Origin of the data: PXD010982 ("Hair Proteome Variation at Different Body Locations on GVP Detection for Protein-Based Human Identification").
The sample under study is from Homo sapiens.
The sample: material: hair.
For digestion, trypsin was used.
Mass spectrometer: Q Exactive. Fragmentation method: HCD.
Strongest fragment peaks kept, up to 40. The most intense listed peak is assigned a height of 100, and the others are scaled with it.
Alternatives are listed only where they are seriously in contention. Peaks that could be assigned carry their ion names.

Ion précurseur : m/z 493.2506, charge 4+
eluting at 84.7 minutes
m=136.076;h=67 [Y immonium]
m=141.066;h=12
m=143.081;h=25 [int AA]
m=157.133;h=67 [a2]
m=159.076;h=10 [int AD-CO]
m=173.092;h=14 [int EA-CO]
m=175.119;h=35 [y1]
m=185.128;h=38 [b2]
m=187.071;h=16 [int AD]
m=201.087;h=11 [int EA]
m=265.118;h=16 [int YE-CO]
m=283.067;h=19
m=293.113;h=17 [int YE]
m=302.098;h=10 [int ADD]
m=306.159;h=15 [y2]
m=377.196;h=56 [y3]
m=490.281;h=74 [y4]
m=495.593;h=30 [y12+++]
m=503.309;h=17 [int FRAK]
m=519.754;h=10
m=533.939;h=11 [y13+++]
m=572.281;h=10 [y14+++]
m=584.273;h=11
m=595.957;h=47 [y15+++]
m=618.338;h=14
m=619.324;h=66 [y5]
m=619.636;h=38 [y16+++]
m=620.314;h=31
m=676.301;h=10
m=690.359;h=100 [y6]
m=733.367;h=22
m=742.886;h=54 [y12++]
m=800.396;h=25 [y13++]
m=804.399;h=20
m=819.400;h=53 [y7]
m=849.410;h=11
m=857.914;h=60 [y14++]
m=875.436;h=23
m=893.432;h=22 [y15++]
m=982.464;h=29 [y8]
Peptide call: LAADDFRAKYEAELAMR
ID confidence: almost certain, 99%
Explained intensity: 85%
Organism: Homo sapiens
Precursor neutral mass: 1968.973 Da
Residues whose order the peaks leave open: F6-K9